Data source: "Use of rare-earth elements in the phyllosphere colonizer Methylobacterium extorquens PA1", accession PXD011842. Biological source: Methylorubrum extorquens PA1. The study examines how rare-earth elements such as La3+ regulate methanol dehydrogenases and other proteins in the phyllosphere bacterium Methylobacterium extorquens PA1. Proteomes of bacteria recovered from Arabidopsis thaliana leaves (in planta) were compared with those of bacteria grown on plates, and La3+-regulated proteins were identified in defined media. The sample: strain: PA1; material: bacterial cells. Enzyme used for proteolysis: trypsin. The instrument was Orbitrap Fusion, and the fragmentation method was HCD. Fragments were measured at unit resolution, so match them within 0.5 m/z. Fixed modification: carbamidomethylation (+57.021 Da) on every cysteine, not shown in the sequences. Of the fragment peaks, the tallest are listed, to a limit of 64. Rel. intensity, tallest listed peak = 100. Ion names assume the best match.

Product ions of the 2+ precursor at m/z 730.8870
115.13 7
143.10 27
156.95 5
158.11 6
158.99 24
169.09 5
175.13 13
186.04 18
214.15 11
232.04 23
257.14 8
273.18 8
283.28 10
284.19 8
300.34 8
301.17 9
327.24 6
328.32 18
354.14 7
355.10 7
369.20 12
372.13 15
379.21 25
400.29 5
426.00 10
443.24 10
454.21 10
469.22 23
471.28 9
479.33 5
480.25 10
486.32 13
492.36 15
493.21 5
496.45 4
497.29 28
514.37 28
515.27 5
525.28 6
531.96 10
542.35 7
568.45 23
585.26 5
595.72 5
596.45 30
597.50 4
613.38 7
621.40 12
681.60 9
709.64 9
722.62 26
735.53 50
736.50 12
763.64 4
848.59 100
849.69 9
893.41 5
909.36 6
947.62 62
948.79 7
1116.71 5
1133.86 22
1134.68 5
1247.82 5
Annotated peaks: 175.13 is y1, 232.04 is y2, 379.21 is y3, 492.36 is y4, 621.40 is y5, 735.53 is y6, 848.59 is y7, 947.62 is y8, 1133.86 is y9, 1247.82 is y10, 143.10 is b2, 214.15 is b3, 328.32 is b4, 514.37 is b5, 613.38 is b6, 158.11 is y1-NH3, 1116.71 is y9-NH3, 496.45 is b5-H2O, 497.29 is b5-NH3, 596.45 is b6-NH3, 115.13 is a2, 186.04 is a3, 300.34 is a4, 486.32 is a5, 158.99 is Imm-W, 493.21 is y4 M+1, 515.27 is b5 M+1, 597.50 is b6-NH3 M+1, 736.50 is y6 M+1, 849.69 is y7 M+1, 948.79 is y8 M+1, 1134.68 is y9 M+1
Top hit: AAANWVINELFGR
Estimated confidence: 99%
Modifications: none | Calculated mass: 1459.7572 Da | Bonds covered: 11 of 12 | Protein: Aspartyl/glutamyl-tRNA(Asn/Gln) amidotransferase subunit B (gatB, A9VWZ8) | Measured neutral mass: 1459.759 Da | Stretches of unproven order: none